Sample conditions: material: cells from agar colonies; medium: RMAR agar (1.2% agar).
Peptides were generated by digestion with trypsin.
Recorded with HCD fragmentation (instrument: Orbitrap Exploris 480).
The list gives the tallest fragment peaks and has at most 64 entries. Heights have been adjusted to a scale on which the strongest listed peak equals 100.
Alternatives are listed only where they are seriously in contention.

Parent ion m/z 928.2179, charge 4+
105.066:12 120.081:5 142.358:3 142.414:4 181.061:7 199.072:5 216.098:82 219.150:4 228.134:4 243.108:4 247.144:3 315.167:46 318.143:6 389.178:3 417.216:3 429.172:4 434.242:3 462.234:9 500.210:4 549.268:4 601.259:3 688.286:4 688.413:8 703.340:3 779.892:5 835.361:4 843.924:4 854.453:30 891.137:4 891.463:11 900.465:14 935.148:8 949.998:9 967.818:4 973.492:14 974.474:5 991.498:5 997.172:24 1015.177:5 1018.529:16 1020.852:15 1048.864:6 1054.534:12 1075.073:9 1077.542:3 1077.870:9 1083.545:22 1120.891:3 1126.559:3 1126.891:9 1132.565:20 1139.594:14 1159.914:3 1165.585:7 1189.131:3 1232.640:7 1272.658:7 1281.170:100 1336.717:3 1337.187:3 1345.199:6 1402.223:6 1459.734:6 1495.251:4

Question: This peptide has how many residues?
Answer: 34 amino acid residues.

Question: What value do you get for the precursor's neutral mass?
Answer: The neutral mass is 3708.842 Da, from (m/z − 1.00728) × 4.

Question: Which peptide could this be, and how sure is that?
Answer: SQVFSTAADNQPSVEIHVLQGERPMANDNKTIGR
Conf.: almost certain, 99%
Alternatives: none found

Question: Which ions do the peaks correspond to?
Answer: 688.41 -> y6; 779.89 -> y14^2+; 843.92 -> y15^2+; 900.47 -> y16^2+; 950.00 -> y17^2+; 1018.53 -> y18^2+; 1075.07 -> y19^2+; 1139.59 -> y20^2+; 1189.13 -> y21^2+; 1232.64 -> y22^2+; 1281.17 -> y23^2+; 854.45 -> y23^3+; 1345.20 -> y24^2+; 1402.22 -> y25^2+; 935.15 -> y25^3+; 1459.73 -> y26^2+; 973.49 -> y26^3+; 1495.25 -> y27^2+; 997.17 -> y27^3+; 1020.85 -> y28^3+; 1054.53 -> y29^3+; 1083.55 -> y30^3+; 1132.57 -> y31^3+; 1165.59 -> y32^3+; 216.10 -> b2; 315.17 -> b3; 462.23 -> b4; 549.27 -> b5; 891.46 -> y16-H2O^2+; 1272.66 -> y23-NH3^2+; 199.07 -> b2-NH3; 703.34 -> b7-H2O; 434.24 -> a4; 219.15 -> VF-CO internal; 228.13 -> QV internal; 243.11 -> NQ internal; 247.14 -> VF internal; 429.17 -> ADNQ internal; 120.08 -> imm. F

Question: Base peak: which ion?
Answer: m/z 1281.170 represents y23^2+, namely the last 23 residues (PSVEIHVLQGERPMANDNKTIGR), charge 2+.

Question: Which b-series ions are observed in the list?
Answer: b2, b3, b4 and b5.

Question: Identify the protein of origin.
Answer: Chaperone protein DnaK (dnaK, F0RAD4, Cellulophaga lytica), residues 417 to 450.

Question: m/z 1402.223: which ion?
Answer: m/z 1402.223 is identified as y25^2+, representing the last 25 residues (NQPSVEIHVLQGERPMANDNKTIGR), charge 2+.